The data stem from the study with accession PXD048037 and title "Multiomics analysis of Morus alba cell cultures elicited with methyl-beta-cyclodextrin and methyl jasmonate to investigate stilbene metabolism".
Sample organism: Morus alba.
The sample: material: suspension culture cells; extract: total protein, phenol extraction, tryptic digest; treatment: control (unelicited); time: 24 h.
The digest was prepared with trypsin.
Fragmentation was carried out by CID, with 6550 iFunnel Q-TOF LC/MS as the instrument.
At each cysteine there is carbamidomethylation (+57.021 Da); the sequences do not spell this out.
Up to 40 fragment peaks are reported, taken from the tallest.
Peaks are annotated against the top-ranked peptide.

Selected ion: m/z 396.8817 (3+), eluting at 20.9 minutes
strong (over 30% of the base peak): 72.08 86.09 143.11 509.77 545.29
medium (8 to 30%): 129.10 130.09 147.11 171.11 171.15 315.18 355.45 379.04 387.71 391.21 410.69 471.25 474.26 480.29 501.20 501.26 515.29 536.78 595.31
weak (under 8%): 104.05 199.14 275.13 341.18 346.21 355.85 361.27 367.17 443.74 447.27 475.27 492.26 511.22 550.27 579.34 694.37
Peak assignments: y1 +K = 147.11, y4 +GYI = 480.29, y5 +V = 579.34, y9 2+ = 509.77, y10 2+ +A = 545.29, b2 +VA = 171.11, y1-H2O = 129.10, y1-NH3 = 130.09, y8-H2O 2+ = 443.74, y9-NH3 2+ = 501.26, y10-NH3 2+ = 536.78, prec-NH3 3+ = 391.21, imm V = 72.08, imm L/I = 86.09
Sequence: VANSTHVGYIK (highly likely)
Modified residues: none
Elemental formula: C53H85N15O16
Precursor mass error: -5.5 ppm
Explained intensity: 57%
Bond coverage: 5 of 10
Protein match: Epidermis-specific secreted glycoprotein EP1 (L484_018658, W9S9U6)
Location: 418-428
Order taken from the database: N3-H6, G8-I10